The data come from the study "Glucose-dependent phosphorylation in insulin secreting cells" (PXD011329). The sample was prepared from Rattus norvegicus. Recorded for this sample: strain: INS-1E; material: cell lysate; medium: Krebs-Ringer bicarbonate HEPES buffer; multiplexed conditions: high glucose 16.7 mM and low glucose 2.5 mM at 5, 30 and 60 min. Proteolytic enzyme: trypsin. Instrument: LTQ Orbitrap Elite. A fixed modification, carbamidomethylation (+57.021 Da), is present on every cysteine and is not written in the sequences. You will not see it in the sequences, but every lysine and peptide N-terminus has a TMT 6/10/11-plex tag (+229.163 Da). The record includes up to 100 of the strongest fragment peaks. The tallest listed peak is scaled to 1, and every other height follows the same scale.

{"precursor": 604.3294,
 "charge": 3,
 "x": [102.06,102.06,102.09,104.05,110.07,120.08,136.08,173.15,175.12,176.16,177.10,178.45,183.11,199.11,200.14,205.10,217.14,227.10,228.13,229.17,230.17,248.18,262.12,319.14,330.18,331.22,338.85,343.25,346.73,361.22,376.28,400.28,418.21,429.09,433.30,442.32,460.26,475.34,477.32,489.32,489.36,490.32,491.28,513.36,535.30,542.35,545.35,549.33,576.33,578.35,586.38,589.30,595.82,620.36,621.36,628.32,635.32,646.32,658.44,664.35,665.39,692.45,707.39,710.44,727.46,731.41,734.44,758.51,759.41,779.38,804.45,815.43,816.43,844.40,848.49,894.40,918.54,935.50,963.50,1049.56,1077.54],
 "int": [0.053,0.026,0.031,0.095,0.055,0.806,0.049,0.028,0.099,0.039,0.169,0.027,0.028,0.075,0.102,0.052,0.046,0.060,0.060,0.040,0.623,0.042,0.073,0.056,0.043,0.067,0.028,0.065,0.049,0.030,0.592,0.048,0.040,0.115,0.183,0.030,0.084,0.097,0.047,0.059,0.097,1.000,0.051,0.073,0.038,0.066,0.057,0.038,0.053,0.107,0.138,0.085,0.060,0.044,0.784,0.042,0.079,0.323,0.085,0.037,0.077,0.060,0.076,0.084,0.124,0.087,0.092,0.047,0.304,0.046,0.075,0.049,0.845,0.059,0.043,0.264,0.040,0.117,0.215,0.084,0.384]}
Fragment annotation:
- immonium E, 102.06
- immonium M, 104.05
- immonium F, 120.08
- internal GF-CO, 177.10
- internal NI-CO, 200.14
- internal GF, 205.10
- internal NI, 228.13
- tag ion, 230.17
- internal FN, 262.12
- internal GFN, 319.14
- b1, 331.22
- y1, 376.28
- y2, 433.30
- b2, 460.26
- y3, 490.32
- b3, 589.30
- y4, 621.36
- b4-H2O, 628.32
- b4, 646.32
- a5, 731.41
- y5, 734.44
- b5, 759.41
- b6, 816.43
- y6, 848.49
- a7, 935.50
- b7, 963.50
- b8, 1077.54
Best hit: TEEGLGFNIMGGK
How sure: almost certain
PTMs: only the fixed ones
Elemental formula: C74[13C]8H133N17[15N]2O24S
Calculated mass: 1809.9701 Da
Mass error: -2.0 ppm
Bond coverage: 12 of 12
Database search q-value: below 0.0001
From protein: Protein lin-7 homolog C (Lin7c, Q792I0)
Taxon: Rattus norvegicus
Order taken from the database: none